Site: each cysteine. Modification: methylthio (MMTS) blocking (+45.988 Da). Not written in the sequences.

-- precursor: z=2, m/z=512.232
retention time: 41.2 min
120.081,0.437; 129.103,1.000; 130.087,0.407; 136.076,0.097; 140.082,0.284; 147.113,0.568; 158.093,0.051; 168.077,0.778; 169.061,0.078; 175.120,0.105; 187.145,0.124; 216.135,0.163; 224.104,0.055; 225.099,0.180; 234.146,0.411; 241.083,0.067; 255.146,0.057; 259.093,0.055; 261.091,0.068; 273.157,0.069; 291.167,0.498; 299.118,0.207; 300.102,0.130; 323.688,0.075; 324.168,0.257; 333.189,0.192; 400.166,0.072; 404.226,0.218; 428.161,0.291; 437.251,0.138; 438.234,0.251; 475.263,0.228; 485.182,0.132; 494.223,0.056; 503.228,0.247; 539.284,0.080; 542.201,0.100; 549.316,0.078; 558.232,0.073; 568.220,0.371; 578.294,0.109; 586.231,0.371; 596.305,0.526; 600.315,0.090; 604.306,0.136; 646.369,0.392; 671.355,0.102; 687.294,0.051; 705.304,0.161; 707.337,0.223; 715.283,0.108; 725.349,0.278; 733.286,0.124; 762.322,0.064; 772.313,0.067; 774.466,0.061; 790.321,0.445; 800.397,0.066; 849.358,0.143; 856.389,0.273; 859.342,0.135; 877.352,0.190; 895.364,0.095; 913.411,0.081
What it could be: not identified
Neutral mass: 1022.449 Da

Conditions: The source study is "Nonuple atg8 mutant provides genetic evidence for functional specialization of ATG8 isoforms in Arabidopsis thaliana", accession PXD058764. Sampled organism(s): Arabidopsis thaliana. Experimental condition: strain: Col-0; material: seedlings, 7-day-old; extract: streptavidin pull-down of biotinylated proteins, on-bead trypsin digest. Peptides were produced with trypsin as the protease. Note that the data were acquired on Orbitrap Exploris 480 with HCD fragmentation.